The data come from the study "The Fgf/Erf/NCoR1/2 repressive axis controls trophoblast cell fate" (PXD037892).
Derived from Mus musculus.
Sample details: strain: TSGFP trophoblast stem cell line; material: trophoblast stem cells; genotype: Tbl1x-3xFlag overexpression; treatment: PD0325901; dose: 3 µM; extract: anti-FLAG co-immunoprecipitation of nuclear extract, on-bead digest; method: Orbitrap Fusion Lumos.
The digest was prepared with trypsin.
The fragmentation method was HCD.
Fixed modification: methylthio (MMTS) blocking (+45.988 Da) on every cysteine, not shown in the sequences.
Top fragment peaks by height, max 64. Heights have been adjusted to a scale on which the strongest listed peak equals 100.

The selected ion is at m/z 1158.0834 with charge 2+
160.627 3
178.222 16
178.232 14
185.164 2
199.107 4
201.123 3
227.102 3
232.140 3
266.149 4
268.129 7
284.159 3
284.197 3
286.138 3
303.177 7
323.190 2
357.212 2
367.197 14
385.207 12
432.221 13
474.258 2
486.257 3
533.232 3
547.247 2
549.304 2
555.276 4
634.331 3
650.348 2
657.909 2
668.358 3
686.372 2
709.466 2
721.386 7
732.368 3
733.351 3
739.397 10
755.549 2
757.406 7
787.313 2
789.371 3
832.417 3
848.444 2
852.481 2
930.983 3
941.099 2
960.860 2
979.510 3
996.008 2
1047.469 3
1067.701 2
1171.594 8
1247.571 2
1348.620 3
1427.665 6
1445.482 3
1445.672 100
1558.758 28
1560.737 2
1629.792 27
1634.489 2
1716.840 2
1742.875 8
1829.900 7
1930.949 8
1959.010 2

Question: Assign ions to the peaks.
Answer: b2 199.107 | internal VT 201.123 | internal PSV-H2O 266.149 | b3-H2O 268.129 | internal PSV 284.159 | b3 286.138 | y3 303.177 | a4 357.212 | b4-H2O 367.197 | b4 385.207 | y4 432.221 | b5 486.257 | y5 547.247 | b6-H2O 555.276 | b7-H2O 668.358 | b7 686.372 | b8-H2O 739.397 | b8 757.406 | y7 789.371 | b9-H2O 852.481 | y11 1247.571 | y12 1348.620 | y13-H2O 1427.665 | y13 1445.672 | y14 1558.758 | y15 1629.792 | y16 1742.875 | y17 1829.900 | y18 1930.949

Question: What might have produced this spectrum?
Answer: TPSVTSLALPTTVEELEDEGAR 0.99

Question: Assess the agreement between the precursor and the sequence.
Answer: Taking 1158.0843 as the calculated m/z, the error equals -0.8 ppm.

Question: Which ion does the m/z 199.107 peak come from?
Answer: m/z 199.107 = b2; the first 2 residues (TP), charge 1+.